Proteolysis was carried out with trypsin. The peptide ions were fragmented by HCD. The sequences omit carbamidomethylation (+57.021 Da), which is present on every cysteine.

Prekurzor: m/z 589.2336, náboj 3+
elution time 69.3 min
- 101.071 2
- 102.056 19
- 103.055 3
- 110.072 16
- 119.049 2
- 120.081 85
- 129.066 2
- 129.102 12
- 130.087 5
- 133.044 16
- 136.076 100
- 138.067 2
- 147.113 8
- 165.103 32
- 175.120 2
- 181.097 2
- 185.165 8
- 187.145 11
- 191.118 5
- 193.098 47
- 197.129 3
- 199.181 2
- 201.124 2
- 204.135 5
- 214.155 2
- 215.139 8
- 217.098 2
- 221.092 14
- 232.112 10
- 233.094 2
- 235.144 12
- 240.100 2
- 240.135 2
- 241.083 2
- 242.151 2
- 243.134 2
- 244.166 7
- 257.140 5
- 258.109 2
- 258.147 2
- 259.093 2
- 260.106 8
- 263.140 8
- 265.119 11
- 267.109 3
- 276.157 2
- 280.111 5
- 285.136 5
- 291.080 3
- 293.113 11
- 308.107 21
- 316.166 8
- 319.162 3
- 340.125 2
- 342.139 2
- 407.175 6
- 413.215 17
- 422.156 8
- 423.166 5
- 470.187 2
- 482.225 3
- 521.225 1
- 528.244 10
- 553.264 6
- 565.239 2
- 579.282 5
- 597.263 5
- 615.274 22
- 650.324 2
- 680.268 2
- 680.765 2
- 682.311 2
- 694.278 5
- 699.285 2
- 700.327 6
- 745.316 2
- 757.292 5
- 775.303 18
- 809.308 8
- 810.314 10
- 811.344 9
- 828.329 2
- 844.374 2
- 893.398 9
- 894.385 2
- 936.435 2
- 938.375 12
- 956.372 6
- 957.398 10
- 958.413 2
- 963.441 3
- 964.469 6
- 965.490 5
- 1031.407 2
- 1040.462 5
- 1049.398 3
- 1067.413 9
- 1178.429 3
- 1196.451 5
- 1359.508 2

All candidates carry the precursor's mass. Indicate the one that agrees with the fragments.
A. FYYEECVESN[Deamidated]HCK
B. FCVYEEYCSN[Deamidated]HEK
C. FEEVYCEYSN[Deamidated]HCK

(B)

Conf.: near certain, 99%
Fragment annotation:
102.056: immonium E
110.072: immonium H
120.081: immonium F
129.102: y1-H2O
130.087: y1-NH3
133.044: immonium C(cam)
136.076: immonium Y
147.113: y1
232.112: CV-CO internal
235.144: VY-CO internal
241.083: EE-H2O internal
258.147: y2-H2O
259.093: EE internal
260.106: CV internal
263.140: VY internal
265.119: YE-CO internal
267.109: HE internal
276.157: y2
280.111: a2
293.113: YE internal
308.107: b2
340.125: SN[Deamidated]H internal
407.175: b3
413.215: y3
422.156: YEE internal
521.225: VYEE internal
528.244: y4
597.263: y5-H2O
615.274: y5
680.268: y10 2+
680.765: y10 2+ iso1
699.285: b5
757.292: y6-H2O
775.303: y6
810.314: b6-H2O
828.329: b6
938.375: y7
1049.398: y8-H2O
1067.413: y8
1178.429: y9-H2O
1196.451: y9
1359.508: y10